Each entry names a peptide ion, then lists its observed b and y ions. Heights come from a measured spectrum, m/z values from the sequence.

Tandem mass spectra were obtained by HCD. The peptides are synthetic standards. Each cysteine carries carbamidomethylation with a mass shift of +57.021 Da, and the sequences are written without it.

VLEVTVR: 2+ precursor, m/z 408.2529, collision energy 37
175.1190 <469> [y1] | 213.1598 <194> [b2] | 274.1874 <86> [y2] | 342.2024 <40> [b3] | 375.2350 <220> [y3] | 474.3035 <535> [y4] | 542.3184 <7> [b5] | 603.3461 <1000> [y5] | 716.4301 <300> [y6]

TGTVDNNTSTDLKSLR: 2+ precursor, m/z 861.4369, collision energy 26
175.1190 <355> [y1] | 260.1241 <500> [b3] | 288.2030 <162> [y2] | 359.1925 <77> [b4] | 375.2350 <983> [y3] | 474.2195 <417> [b5] | 503.3300 <345> [y4] | 588.2624 <35> [b6] | 616.4141 <1000> [y5] | 624.8307 <666> [y11^2]
682.3442 <679> [y12^2] | 702.3053 <139> [b7] | 731.4410 <273> [y6] | 731.8784 <771> [y13^2] | 774.3810 <58> [b15^2] | 782.4023 <599> [y14^2] | 803.3530 <148> [b8] | 810.9130 <302> [y15^2] | 832.4887 <404> [y7] | 919.5208 <909> [y8]
1020.5684 <834> [y9] | 1106.4596 <422> [b11] | 1134.6113 <491> [y10] | 1219.5437 <122> [b12] | 1248.6543 <674> [y11] | 1347.6387 <139> [b13] | 1363.6812 <879> [y12] | 1462.7496 <67> [y13]

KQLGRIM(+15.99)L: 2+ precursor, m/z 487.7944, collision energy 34
132.1019 <73> [y1] | 257.1608 <133> [b2] | 279.1373 <55> [y2] | 292.1874 <14> [b5^2] | 348.7294 <10> [b6^2] | 370.2449 <59> [b3] | 392.2214 <16> [y3] | 422.2471 <68> [b7^2] | 423.7469 <11> [y7^2] | 548.3225 <17> [y4]
583.3674 <24> [b5] | 605.3439 <418> [y5] | 696.4515 <15> [b6] | 718.4280 <1000> [y6] | 843.4869 <7> [b7] | 846.4866 <709> [y7]

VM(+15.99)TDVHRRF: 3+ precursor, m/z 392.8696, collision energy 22
166.0863 <172> [y1] | 247.1111 <83> [b2] | 357.7115 <180> [y5^2] | 415.2250 <39> [y6^2] | 428.2107 <11> [b7^2] | 463.1857 <26> [b4] | 465.7488 <848> [y7^2] | 539.2665 <1000> [y8^2]

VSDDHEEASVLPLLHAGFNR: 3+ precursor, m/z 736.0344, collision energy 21
175.1190 <57> [y1] | 187.1077 <41> [b2] | 351.1775 <239> [y6^2] | 407.7196 <137> [y7^2] | 485.6911 <60> [b9^2] | 493.2518 <270> [y4] | 512.7880 <1000> [y9^2] | 535.2253 <204> [b10^2] | 554.2205 <71> [b5] | 564.2889 <377> [y5]
569.3300 <176> [y10^2] | 591.7673 <225> [b11^2] | 640.2937 <216> [b12^2] | 683.2631 <101> [b6] | 696.8357 <192> [b13^2] | 701.3478 <662> [y6] | 753.3777 <177> [b14^2] | 762.4201 <160> [y14^2] | 814.4318 <187> [y7] | 821.9072 <268> [b15^2]
826.9414 <109> [y15^2] | 857.4258 <297> [b16^2] | 895.4708 <70> [y16^2] | 927.5159 <78> [y8] | 1010.4978 <70> [y18^2] | 1024.5687 <530> [y9] | 1069.4432 <221> [b10] | 1182.5273 <430> [b11] | 1505.7482 <81> [b14]

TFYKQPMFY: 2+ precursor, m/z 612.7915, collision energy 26
182.0812 <400> [y1] | 249.1234 <472> [b2] | 329.1496 <598> [y2] | 383.2001 <239> [b6^2] | 412.1867 <66> [b3] | 448.7204 <69> [b7^2] | 460.1901 <22> [y3] | 488.7335 <25> [y7^2] | 522.2546 <221> [b8^2] | 540.2817 <67> [b4]
557.2429 <338> [y4] | 562.2677 <29> [y8^2] | 668.3402 <276> [b5] | 685.3014 <73> [y5] | 765.3930 <49> [b6] | 813.3964 <228> [y6] | 896.4335 <568> [b7] | 976.4597 <1000> [y7] | 1043.5020 <272> [b8] | 1123.5281 <28> [y8]

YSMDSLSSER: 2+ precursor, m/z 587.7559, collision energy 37
175.1190 <375> [y1] | 251.1026 <333> [b2] | 304.1616 <47> [y2] | 391.1936 <110> [y3] | 478.2256 <456> [y4] | 497.1701 <20> [b4] | 506.2242 <16> [y9^2] | 591.3097 <265> [y5] | 678.3417 <1000> [y6] | 793.3687 <950> [y7]
924.4091 <756> [y8] | 1011.4412 <706> [y9]